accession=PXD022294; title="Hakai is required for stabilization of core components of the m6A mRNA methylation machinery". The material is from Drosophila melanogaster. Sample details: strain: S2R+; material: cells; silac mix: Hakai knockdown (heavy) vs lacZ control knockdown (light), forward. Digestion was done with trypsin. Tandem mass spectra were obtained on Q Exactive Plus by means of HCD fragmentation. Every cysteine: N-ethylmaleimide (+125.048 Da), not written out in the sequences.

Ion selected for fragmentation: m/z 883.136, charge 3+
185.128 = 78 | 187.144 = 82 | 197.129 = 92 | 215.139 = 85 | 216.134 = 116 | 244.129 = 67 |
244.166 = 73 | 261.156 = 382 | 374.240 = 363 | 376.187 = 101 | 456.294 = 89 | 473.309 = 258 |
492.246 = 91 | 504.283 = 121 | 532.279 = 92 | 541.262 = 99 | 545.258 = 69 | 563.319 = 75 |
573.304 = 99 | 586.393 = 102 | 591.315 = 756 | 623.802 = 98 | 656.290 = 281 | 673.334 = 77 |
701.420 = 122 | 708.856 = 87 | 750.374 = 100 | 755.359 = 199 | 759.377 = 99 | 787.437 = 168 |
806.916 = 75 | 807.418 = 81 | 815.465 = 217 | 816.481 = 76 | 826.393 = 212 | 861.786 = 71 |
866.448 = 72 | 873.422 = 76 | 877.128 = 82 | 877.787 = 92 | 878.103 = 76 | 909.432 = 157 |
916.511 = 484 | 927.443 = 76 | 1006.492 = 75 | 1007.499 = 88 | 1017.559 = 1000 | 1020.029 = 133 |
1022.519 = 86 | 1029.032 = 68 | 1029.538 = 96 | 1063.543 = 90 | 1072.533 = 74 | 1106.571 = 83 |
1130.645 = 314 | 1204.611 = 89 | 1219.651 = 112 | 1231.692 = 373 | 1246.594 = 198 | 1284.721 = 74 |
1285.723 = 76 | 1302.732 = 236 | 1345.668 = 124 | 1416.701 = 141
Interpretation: SKFEVPVSQEDVATLTTNDIVINK, 99%
Modifications: none
Calculated monoisotopic mass: 2646.3752 Da
Matched intensity: 77%
Cleavages seen: 16 of 23
From protein: Beag (beag, Q9VHH8)
Species: Drosophila melanogaster
Measured neutral mass: 2646.386 Da
Annotation:
1017.559 → y(9)
591.315 → b(5)
916.511 → y(8)
261.156 → y(2)
1231.692 → y(11)
374.240 → y(3)
1130.645 → y(10)
656.290 → int(PVSQED)
473.309 → y(4)
1302.732 → y(12)
815.465 → y(7)
1246.594 → b(11)
787.437 → b(7)
1416.701 → b(13)
1020.029 → y(19)-H2O^2
1345.668 → b(12)
701.420 → y(6)
504.283 → int(KFEV)
216.134 → b(2)
586.393 → y(5)
376.187 → int(FEV)
750.374 → b(14)-H2O^2
541.262 → int(PVSQE)
759.377 → b(14)^2
573.304 → b(5)-H2O
623.802 → b(11)^2
197.129 → int(VP)
492.246 → b(4)
708.856 → b(13)^2
215.139 → int(TL)
187.144 → int(TL-CO)
877.128 → parent-H2O^3
807.418 → b(15)-H2O^2 iso1
673.334 → b(12)^2
1285.723 → y(12)-H2O iso1
563.319 → a(5)
806.916 → b(15)-H2O^2
1284.721 → y(12)-H2O
866.448 → b(16)^2
244.129 → y(2)-NH3